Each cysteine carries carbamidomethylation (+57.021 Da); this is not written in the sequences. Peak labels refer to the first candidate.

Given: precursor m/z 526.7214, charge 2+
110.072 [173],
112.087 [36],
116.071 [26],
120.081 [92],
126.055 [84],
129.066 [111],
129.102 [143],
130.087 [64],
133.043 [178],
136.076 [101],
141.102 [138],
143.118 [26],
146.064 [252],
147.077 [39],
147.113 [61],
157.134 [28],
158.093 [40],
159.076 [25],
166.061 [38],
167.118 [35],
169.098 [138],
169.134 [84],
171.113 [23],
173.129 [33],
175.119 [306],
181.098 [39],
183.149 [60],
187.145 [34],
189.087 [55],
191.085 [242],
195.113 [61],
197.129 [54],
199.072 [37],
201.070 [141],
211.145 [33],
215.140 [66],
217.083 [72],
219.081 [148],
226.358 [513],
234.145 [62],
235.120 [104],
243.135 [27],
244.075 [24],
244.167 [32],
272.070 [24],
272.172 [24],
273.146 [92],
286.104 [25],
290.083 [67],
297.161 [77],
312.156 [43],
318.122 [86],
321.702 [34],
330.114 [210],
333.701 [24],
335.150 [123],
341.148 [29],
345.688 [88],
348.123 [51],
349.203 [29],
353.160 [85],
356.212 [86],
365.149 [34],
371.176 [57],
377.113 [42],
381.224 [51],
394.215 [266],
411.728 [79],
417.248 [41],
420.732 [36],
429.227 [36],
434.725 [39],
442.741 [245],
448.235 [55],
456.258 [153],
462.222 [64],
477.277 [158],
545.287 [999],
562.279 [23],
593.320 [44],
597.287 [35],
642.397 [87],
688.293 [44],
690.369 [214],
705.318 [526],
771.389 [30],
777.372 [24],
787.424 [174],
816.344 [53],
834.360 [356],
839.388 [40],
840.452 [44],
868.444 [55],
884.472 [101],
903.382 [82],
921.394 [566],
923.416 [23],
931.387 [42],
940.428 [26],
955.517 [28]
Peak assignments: 112.087 -> immonium R-NH3 | 133.043 -> immonium C(cam) | 158.093 -> y1-NH3 | 175.119 -> y1 | 183.149 -> PI-CO internal | 189.087 -> SE-CO internal | 191.085 -> a2 | 199.072 -> SE-H2O internal | 201.070 -> b2-H2O | 211.145 -> PI internal | 217.083 -> SE internal | 219.081 -> b2 | 272.070 -> EC-H2O internal | 273.146 -> y4^2 | 290.083 -> EC internal | 318.122 -> y2-NH3 | 330.114 -> b3-H2O | 335.150 -> y2 | 348.123 -> b3 | 353.160 -> y5^2 | 371.176 -> CPI internal | 377.113 -> SEC internal | 448.235 -> y3 | 545.287 -> y4 | 688.293 -> y5-NH3 | 705.318 -> y5 | 816.344 -> y6-H2O | 834.360 -> y6 | 903.382 -> y7-H2O | 921.394 -> y7
Suggested sequence: MSECPICR
Estimated confidence: 99%
Could also be: nothing close
Chemical formula: C40H69N13O14S3
Theoretical neutral mass: 1051.4249 Da
Precursor mass error: +3.2 ppm
Bond coverage: 7 of 7
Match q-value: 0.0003

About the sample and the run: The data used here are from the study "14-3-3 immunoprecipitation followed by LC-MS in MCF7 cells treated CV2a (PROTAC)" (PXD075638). The sample analysed here came from Homo sapiens. Sample details: strain: MCF7; material: cells; extract: pan-14-3-3 immunoprecipitation. Protease for the digest: trypsin. Run on Orbitrap Exploris 480, fragmented with HCD.